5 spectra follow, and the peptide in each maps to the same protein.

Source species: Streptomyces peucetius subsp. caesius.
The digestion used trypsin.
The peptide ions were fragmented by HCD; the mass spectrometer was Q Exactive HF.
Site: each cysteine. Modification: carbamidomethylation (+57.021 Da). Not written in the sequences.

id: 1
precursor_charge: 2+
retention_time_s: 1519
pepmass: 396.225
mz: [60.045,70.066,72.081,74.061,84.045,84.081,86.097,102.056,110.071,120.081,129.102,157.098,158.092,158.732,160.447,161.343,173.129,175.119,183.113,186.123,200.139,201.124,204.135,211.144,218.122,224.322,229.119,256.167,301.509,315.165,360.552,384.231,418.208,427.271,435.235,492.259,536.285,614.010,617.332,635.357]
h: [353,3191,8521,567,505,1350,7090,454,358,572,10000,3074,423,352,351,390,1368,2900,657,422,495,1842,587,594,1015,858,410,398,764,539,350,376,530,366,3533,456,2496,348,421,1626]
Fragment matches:
mz,ion
70.066,immonium P
72.081,immonium V
74.061,immonium T
129.102,a2
157.098,b2
158.092,y1-NH3
173.129,internal VT-CO
175.119,y1
183.113,internal VT-H2O
201.124,internal VT
256.167,b3
418.208,y3-NH3
435.235,y3
536.285,y4
617.332,b6
635.357,y5
Interpretation: GVVTPYR, highly likely

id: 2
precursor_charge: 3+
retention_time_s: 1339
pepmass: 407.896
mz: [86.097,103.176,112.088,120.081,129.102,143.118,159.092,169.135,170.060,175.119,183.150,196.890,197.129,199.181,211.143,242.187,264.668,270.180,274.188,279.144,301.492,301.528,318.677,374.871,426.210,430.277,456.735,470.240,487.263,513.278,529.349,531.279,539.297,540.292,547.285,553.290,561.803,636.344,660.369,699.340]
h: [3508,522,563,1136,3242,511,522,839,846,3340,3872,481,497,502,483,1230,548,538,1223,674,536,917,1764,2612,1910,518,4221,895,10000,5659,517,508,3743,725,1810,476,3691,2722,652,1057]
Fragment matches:
mz,ion
86.097,immonium L/I
112.088,immonium R-NH3
169.135,a2
175.119,y1
183.150,internal PI-CO
197.129,b2
211.143,internal PI
374.871,y10+++
426.210,internal GRPD
456.735,y8++
470.240,y4-NH3
487.263,y4
513.278,y9++
553.290,y10-NH3++
561.803,y10++
636.344,internal PIGRPD
699.340,y6
Interpretation: VPIGRPDPNTR, almost certain

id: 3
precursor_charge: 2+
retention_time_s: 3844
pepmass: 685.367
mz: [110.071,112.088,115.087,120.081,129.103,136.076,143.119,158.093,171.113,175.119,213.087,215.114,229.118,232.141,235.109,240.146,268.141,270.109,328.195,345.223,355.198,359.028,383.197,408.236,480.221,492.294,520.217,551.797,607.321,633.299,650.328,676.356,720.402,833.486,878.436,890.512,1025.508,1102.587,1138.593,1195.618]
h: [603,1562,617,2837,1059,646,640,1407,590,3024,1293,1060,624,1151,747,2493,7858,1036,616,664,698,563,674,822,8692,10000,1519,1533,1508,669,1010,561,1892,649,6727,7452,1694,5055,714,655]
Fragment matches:
mz,ion
112.088,immonium R-NH3
120.081,immonium F
143.119,internal GL-CO
158.093,y1-NH3
171.113,internal GL
175.119,y1
213.087,internal PD
215.114,y2-NH3
229.118,internal LD
232.141,y2
240.146,a2
268.141,b2
270.109,internal PDG
328.195,y3-NH3
345.223,y3
480.221,b4
492.294,y4
520.217,b5-NH3
551.797,y10++
607.321,y5
633.299,b6-NH3
650.328,b6
676.356,precursor-H2O++
720.402,y6
833.486,y7
878.436,b8
890.512,y8
1025.508,b9
1102.587,y10
1138.593,b10
1195.618,b11
Interpretation: (pyro)-QRPDGLLDFLGR, almost certain

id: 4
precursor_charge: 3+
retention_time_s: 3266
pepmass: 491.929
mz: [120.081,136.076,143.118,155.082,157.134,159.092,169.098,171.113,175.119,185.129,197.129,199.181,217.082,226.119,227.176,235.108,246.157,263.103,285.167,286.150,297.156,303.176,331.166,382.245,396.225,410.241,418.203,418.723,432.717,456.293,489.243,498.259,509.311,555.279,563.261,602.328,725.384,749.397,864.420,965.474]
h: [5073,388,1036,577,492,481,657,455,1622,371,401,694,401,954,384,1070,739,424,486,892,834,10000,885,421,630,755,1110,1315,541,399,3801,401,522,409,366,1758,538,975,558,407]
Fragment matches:
mz,ion
120.081,immonium F
143.118,a2
155.082,internal GP
157.134,internal AL-CO
169.098,internal PA
171.113,b2
175.119,y1
185.129,internal AL
217.082,internal TD
226.119,internal AGP
235.108,internal DF-CO
263.103,internal DF
285.167,y2-H2O
286.150,y2-NH3
297.156,internal AGPA
303.176,y2
396.225,b5
418.203,y3
432.717,y7++
489.243,y4
498.259,internal PALTD
509.311,b6
602.328,y5
725.384,b8
749.397,y6
864.420,y7
965.474,y8
Interpretation: VAGPALTDFLADQR, almost certain

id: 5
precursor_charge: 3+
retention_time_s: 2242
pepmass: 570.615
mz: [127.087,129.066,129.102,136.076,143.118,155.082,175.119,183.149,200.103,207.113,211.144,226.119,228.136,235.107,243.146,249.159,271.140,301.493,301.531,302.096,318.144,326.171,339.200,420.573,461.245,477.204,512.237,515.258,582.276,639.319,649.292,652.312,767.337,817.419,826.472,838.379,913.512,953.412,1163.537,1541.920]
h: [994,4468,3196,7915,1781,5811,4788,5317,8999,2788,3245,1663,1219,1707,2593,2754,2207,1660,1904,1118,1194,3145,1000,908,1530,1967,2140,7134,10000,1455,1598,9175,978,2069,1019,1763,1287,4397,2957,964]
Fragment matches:
mz,ion
129.066,b2
136.076,immonium Y
175.119,y1
183.149,internal LP-CO
200.103,b3
207.113,internal AY-CO
211.144,internal LP
226.119,internal PQ
235.107,internal AY
243.146,a4
271.140,b4
302.096,internal DAD
318.144,y5-NH3++
326.171,internal PLD
477.204,y8++
512.237,internal PLDAD
515.258,y4
582.276,y10++
649.292,internal PLDADH
652.312,y5
767.337,y6
838.379,y7
953.412,y8
1163.537,y10
Interpretation: AGAAYLPLDADHPQDR, almost certain

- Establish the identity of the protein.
  Amino acid adenylation domain-containing protein (OGH68_30815, A0ABY6IFC3).